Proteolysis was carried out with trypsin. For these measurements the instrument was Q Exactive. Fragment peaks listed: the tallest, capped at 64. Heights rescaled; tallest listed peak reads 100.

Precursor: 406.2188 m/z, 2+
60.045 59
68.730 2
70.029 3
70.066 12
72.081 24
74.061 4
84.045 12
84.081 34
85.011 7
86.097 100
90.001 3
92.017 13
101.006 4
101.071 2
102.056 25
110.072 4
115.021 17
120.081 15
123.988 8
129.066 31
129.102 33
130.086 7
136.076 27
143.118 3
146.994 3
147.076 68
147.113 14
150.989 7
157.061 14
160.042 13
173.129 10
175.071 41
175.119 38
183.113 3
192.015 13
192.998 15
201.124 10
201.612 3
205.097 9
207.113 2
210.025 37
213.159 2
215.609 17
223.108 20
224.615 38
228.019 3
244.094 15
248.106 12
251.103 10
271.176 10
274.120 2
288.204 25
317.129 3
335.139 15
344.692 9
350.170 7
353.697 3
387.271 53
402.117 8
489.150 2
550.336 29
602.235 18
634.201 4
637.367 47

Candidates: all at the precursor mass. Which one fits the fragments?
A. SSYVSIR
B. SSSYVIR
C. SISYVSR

Select B (SSSYVIR).

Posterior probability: 0.95
Peaks accounted for: 175.119 = y1, 288.204 = y2, 387.271 = y3, 550.336 = y4, 637.367 = y5, 175.071 = b2, 271.176 = y2-NH3, 353.697 = y6-H2O++, 157.061 = b2-H2O, 244.094 = b3-H2O, 60.045 = a1, 147.076 = a2, 213.159 = int VI, 223.108 = int SY-CO, 251.103 = int SY, 350.170 = int SYV, 72.081 = imm V, 86.097 = imm L/I, 136.076 = imm Y